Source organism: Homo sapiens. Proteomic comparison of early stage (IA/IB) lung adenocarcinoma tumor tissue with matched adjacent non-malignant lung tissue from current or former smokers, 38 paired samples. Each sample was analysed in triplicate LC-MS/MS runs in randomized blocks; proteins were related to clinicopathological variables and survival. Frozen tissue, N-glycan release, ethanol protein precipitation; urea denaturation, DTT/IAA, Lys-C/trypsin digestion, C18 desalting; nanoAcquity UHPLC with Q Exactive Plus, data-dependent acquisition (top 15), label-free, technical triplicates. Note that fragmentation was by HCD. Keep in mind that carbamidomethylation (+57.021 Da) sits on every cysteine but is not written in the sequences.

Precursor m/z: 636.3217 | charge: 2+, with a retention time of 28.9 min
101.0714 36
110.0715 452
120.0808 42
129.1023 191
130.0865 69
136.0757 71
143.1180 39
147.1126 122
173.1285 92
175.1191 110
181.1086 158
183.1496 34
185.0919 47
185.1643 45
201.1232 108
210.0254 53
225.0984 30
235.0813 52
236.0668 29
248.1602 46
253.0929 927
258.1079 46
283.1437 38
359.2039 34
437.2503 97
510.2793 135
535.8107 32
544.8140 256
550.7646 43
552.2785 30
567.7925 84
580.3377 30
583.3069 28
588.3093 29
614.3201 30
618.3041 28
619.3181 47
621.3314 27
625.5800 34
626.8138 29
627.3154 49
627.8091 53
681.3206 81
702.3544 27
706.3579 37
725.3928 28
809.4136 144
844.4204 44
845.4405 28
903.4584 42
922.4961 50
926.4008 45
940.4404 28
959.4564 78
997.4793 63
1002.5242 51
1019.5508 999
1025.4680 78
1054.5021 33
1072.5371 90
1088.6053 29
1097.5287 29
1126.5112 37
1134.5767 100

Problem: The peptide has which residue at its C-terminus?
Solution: Arginine, R.

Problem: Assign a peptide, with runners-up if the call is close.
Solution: HDPIKEDVYR
Certainty: 99%

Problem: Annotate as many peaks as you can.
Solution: H immonium at 110.07, Y immonium at 136.08, y1 at 175.12, a2 at 225.10, b2-18 at 235.08, b2 at 253.09, y3 at 437.25, y8^2 at 510.28, y4 at 552.28, y9^2 at 567.79, int(PIKED) at 583.31, precursor-18^2 at 627.32, precursor-17^2 at 627.81, y5 at 681.32, b6-18 at 702.35, y6 at 809.41, y7 at 922.50, y8-17 at 1002.52, y8 at 1019.55, b9 at 1097.53, y9 at 1134.58

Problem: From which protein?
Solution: Palmitoyl-protein thioesterase 1 (PPT1, P50897), residues 187 to 196.

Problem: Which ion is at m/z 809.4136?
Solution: m/z 809.4136, ion y6, the last 6 residues (KEDVYR), charge 1+.